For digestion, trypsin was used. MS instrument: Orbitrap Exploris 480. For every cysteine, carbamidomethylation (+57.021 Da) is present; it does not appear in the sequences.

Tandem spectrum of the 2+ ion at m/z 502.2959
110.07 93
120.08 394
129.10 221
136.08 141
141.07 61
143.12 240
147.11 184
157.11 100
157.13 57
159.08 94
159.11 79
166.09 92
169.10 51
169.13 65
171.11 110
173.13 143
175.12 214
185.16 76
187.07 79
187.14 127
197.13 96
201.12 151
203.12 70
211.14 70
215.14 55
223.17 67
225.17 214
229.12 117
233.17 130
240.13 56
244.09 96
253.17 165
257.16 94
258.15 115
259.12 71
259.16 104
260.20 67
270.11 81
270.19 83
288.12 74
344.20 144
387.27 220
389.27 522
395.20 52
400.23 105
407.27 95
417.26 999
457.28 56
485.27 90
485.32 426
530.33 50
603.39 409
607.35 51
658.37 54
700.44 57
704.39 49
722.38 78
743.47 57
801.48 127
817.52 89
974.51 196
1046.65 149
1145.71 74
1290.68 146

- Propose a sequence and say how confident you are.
    ADTLPVFLK 99%

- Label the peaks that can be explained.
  {"y5": 603.39, "imm F": 120.08, "y1-H2O": 129.10, "y1": 147.11, "y3": 407.27, "a2": 159.08, "y7": 817.52, "b3-H2O": 270.11, "b2": 187.07, "b3": 288.12, "y2": 260.20}

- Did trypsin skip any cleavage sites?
  There are none.